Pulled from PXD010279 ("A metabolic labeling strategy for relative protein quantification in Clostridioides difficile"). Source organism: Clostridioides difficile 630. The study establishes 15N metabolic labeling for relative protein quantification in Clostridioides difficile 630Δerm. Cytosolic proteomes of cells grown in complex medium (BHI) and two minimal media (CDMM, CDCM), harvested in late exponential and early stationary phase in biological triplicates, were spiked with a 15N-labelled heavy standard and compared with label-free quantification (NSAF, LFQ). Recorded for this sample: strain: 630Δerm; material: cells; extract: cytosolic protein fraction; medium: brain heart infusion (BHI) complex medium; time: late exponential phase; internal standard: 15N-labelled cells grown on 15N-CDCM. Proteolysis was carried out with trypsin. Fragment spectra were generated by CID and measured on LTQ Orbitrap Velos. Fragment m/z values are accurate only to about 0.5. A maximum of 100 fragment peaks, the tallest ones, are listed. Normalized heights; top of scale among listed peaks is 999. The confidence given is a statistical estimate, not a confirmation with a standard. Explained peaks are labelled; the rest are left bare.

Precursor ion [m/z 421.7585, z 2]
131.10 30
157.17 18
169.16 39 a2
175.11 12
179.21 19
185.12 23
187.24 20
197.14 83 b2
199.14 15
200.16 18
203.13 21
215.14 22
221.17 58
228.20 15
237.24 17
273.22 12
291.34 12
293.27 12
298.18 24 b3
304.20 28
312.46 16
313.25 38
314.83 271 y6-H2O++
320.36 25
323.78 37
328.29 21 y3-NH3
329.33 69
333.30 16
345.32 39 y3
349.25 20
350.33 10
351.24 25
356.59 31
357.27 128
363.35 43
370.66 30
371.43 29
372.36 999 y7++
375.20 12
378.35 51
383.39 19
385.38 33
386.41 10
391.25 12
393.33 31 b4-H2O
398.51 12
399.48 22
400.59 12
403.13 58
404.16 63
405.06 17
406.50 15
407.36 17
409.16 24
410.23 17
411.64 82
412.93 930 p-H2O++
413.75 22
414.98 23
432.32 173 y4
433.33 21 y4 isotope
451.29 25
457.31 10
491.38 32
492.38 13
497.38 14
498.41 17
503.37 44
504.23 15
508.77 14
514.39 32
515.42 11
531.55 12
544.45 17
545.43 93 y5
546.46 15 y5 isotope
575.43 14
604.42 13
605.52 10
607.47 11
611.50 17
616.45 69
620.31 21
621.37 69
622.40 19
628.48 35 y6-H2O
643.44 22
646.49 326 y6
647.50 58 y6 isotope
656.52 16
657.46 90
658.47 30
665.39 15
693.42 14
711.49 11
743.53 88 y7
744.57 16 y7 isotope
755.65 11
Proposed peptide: VPTISGIR
Estimated confidence: 0.98
Mods: none
Molecular formula: C37H67N11O11
Intensity explained: 61%
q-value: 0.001
Protein match: Glutamine--tRNA ligase (glnS, Q188C8)
Location: 289-296